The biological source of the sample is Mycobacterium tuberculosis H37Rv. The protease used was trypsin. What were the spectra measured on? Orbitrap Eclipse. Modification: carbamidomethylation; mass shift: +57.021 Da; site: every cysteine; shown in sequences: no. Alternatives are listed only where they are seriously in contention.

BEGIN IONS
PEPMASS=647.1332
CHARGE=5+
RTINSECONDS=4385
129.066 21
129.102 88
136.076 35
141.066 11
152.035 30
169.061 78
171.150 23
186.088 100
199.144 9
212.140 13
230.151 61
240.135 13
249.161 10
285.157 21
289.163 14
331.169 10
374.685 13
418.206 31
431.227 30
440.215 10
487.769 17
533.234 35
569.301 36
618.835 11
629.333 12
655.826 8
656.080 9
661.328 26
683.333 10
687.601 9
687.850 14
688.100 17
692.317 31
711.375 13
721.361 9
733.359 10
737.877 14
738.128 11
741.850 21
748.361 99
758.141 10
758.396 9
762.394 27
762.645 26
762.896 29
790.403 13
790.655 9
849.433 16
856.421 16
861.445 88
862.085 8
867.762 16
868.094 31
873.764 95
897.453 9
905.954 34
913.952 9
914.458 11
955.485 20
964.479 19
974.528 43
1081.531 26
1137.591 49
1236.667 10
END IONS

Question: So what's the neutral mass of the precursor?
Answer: Result 3230.630 Da; calc: (m/z − 1.00728) × 5.

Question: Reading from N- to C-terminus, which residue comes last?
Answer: It is arginine (R).

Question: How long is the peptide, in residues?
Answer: It contains 30 residues.

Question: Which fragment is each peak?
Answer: 289.163 = y3 +GGR, 418.206 = y4 +E, 533.234 = y5 +D, 661.328 = y6 +K, 331.169 = y6^2, 748.361 = y7 +S, 374.685 = y7^2, 861.445 = y8 +L, 431.227 = y8^2, 974.528 = y9 +I, 487.769 = y9^2, 1137.591 = y10 +Y, 569.301 = y10^2, 1236.667 = y11 +V, 618.835 = y11^2, 711.375 = y13^2 +GQ, 849.433 = y15^2 +FE, 913.952 = y16^2 +E, 964.479 = y17^2 +T, 1081.531 = y19^2 +PH, 721.361 = y19^3, 873.764 = y24^3, 186.088 = b2 +GQ, 285.157 = b3 +V, 905.954 = b17^2, 169.061 = b2-NH3, 171.150 = internal VV-CO, 199.144 = internal VV, 212.140 = internal TK-H2O, 230.151 = internal TK, 136.076 = immonium Y, 914.458 = y16^2 13C

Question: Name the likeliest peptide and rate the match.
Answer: GQVVTKPGTTTPHTEFEGQVYILSKDEGGR
Estimated confidence: 99%